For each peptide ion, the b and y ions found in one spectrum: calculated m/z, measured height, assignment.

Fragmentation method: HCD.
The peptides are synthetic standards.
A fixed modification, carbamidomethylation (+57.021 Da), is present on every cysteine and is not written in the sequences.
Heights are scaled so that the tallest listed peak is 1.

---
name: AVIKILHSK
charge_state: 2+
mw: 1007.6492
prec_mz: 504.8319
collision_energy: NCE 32
Mz: [147.113,171.113,234.145,284.197,363.237,371.204,388.263,412.292,419.779,431.779,469.313,484.288,525.376,597.372,638.460,725.467,775.519,838.551,862.551,937.619]
i: [0.270,0.850,0.640,0.160,0.300,0.530,0.150,0.060,0.800,0.130,0.200,0.460,0.220,0.970,0.160,1.000,0.200,0.760,0.070,0.020]
ann: ["y1","b2","y2","b3","y6++","y3","b7++","b4","y7++","b8++","y8++","y4","b5","y5","b6","y6","b7","y7","b8","y8"]

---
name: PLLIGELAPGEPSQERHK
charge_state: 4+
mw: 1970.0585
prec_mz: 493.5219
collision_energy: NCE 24
Mz: [324.228,388.863,412.542,437.312,441.233,534.265,582.791,618.310,623.376,674.852,736.460,807.497,881.459]
i: [0.020,0.360,0.030,0.020,0.030,0.040,1.000,0.080,0.200,0.010,0.170,0.030,0.020]
ann: ["b3","y10+++","y11+++","b4","y7++","y9++","y10++","y11++","b6","y12++","b7","b8","y7"]

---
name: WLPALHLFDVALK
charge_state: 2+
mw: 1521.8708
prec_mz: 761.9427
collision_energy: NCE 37
Mz: [147.113,260.197,300.171,331.234,397.223,430.302,468.261,471.774,528.316,545.329,547.295,563.835,612.361,668.903,692.398,718.404,805.482,831.488,942.541,978.556,1055.625,1093.583,1126.662,1192.651,1223.715,1263.688]
i: [0.760,0.530,0.350,0.390,0.030,0.470,0.080,0.610,0.300,0.220,0.030,0.150,1.000,0.050,0.750,0.070,0.850,0.020,0.780,0.030,0.260,0.040,0.190,0.030,0.820,0.030]
ann: ["y1","y2","b2","y3","b3","y4","b4","y8++","y9++","y5","b9++","y10++","y11++","y12++","y6","b6","y7","b7","y8","b8","y9","b9","y10","b10","y11","b11"]

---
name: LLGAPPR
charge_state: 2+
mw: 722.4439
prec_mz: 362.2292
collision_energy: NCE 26
Mz: [175.119,227.175,272.172,284.197,305.687,369.224,440.262,497.283,610.367]
i: [0.030,0.090,0.010,0.050,0.010,0.150,0.040,1.000,0.130]
ann: ["y1","b2","y2","b3","y6++","y3","y4","y5","y6"]

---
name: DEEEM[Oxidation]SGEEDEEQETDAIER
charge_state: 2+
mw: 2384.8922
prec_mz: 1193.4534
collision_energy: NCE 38
Mz: [175.119,245.077,304.162,374.119,417.246,488.283,503.162,603.310,650.197,704.357,833.400,961.458,1090.501,1219.544,1334.571,1463.613,1649.677]
i: [0.490,0.640,0.340,0.340,0.230,1.000,0.220,0.280,0.040,0.420,0.450,0.410,0.280,0.340,0.290,0.230,0.130]
ann: ["y1","b2","y2","b3","y3","y4","b4","y5","b5","y6","y7","y8","y9","y10","y11","y12","y14"]

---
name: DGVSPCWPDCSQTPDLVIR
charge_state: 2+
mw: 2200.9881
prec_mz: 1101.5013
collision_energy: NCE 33
Mz: [173.056,175.119,272.124,288.203,359.156,387.271,500.355,616.240,700.846,712.435,793.885,802.319,813.483,922.427,941.541,965.943,1028.573,1188.604,1303.631,1400.684,1586.763,1843.847]
i: [0.020,0.150,0.100,0.070,0.080,0.060,0.220,0.050,0.100,0.320,0.180,0.090,0.130,0.320,0.040,0.030,0.100,0.180,0.080,1.000,0.100,0.020]
ann: ["b2","y1","b3","y2","b4","y3","y4","b6","y12++","y6","y13++","b7","y7","y15++","y8","y16++","y9","y10","y11","y12","y13","y15"]

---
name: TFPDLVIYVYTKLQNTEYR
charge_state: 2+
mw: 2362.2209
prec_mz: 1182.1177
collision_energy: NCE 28
Mz: [175.119,249.123,338.182,461.203,467.225,568.273,574.287,673.356,682.315,786.440,789.402,810.374,845.944,895.478,923.458,949.503,952.020,1048.571,1051.553,1058.060,1131.594,1152.601,1315.664,1414.733,1577.796,1690.880,1789.948]
i: [0.050,0.020,0.090,0.020,0.020,0.020,0.090,0.170,0.050,0.090,0.050,0.100,0.100,0.070,0.190,0.060,0.150,0.060,0.100,1.000,0.050,0.180,0.340,0.170,0.210,0.120,0.020]
ann: ["y1","b2","y2","b4","y3","y4","b5","b6","y5","b7","y12++","y6","y13++","y14++","y7","b8","y15++","b9","y8","y17++","y18++","y9","y10","y11","y12","y13","y14"]

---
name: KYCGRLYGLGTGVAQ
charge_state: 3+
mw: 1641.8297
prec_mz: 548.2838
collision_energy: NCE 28
Mz: [147.076,218.114,292.166,317.182,556.289,584.800,635.324,663.835,713.369,748.888,778.403,941.466,1111.572,1326.662]
i: [0.920,0.570,0.010,0.010,0.040,0.040,0.090,0.650,1.000,0.710,0.010,0.020,0.020,0.030]
ann: ["y1","y2","b2","y3","b9++","b10++","b11++","b12++","b13++","b14++","b6","b7","b9","b12"]

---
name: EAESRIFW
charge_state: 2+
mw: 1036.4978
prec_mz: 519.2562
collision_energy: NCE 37
Mz: [201.087,205.097,330.130,352.166,573.263,621.351,686.347,708.383,833.415,837.425,908.462]
i: [0.212,1.000,0.015,0.348,0.303,0.136,0.091,0.803,0.106,0.651,0.182]
ann: ["b2","y1","b3","y2","b5","y4","b6","y5","b7","y6","y7"]

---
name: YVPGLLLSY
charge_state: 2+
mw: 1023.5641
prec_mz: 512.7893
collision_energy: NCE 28
Mz: [182.081,263.139,269.113,382.197,530.297,643.381,756.465,762.440,843.497]
i: [1.000,0.270,0.830,0.080,0.070,0.240,0.170,0.460,0.090]
ann: ["y1","b2","y2","y3","b5","b6","b7","y7","b8"]